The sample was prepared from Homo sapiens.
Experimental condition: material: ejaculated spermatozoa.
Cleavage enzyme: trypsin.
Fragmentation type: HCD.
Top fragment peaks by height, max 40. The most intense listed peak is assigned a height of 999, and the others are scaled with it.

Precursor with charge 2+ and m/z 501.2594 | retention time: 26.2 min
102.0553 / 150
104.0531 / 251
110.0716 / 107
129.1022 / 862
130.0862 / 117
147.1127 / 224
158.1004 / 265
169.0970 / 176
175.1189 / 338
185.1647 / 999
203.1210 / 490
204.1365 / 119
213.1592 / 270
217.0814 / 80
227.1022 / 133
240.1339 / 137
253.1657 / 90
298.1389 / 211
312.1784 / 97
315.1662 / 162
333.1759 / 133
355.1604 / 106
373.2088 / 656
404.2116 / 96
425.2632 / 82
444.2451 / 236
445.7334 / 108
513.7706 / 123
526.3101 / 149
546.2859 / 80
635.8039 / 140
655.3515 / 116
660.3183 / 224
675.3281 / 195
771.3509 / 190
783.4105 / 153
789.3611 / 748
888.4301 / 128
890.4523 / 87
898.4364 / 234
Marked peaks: Imm-E (102.0553), y1-18 (129.1022), y1-17 (130.0862), y1 (147.1127), internal AP (169.0970), a2 (185.1647), b2 (213.1592), internal ES (217.0814), internal PE (227.1022), internal EAP (298.1389), y3 (373.2088), y4 (444.2451), y6 (660.3183), y7-18 (771.3509), y7 (789.3611), y8 (888.4301)
Top hit: LVESEAPEK
Certainty: almost certain, 99%
Alternative assignments: none found
Modifications: none; Calculated monoisotopic mass: 1000.5077 Da; Precursor mass error: -3.4 ppm; Protein match: Dynein axonemal heavy chain 17 (DNAH17, Q9UFH2); Position in protein: 3803-3811; Organism: Homo sapiens; Precursor neutral mass: 1000.504 Da; Residues whose order the peaks leave open: S4-E5, P7-E8